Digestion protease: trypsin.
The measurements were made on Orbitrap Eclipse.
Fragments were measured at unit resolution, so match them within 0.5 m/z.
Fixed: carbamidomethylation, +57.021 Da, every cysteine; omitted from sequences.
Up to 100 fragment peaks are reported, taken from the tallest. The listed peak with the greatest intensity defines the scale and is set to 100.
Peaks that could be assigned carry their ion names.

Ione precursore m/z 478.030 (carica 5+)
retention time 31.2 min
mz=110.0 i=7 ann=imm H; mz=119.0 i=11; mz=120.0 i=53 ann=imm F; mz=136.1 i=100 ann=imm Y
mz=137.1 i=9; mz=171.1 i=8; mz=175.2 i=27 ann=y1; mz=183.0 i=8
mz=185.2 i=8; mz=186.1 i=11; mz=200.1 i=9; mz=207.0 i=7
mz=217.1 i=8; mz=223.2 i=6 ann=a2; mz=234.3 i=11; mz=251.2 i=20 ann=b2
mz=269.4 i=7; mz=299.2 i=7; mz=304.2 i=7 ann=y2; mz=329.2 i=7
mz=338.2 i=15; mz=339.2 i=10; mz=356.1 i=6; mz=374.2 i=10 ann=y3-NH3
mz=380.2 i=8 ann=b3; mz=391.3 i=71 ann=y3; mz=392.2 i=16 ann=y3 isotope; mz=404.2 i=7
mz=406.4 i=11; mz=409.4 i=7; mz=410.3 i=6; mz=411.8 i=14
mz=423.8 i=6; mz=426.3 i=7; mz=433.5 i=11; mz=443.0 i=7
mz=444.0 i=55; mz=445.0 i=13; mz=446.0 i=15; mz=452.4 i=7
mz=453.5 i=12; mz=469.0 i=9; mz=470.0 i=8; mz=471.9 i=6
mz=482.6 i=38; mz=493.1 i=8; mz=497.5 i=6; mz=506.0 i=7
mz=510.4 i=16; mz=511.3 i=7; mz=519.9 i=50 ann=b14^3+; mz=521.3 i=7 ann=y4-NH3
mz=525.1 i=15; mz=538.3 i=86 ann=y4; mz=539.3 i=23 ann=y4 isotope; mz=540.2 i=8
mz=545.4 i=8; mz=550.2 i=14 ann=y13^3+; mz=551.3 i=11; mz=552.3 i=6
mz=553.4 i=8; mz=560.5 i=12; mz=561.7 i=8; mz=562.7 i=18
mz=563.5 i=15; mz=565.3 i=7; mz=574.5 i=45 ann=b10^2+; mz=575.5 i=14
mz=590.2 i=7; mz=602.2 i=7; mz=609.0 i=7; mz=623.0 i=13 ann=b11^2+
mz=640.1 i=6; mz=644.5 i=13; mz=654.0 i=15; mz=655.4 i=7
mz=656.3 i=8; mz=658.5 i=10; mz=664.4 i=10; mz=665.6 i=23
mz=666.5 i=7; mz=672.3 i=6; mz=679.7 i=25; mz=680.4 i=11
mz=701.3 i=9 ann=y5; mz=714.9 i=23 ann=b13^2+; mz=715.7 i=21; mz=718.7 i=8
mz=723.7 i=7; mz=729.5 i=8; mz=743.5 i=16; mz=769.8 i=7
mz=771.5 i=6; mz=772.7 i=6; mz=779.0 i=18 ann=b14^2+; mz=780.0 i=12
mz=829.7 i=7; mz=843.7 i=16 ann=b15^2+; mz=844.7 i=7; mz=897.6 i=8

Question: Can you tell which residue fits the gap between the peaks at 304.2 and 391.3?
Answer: Observed 87.1, residue mass 87.0, matched to serine (S).

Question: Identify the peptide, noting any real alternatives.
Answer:
- LHENSASDRHPLAQEYFSER (confidence 99%)

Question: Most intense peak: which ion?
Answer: What appears at m/z 136.1 is imm Y, namely the immonium ion of tyrosine.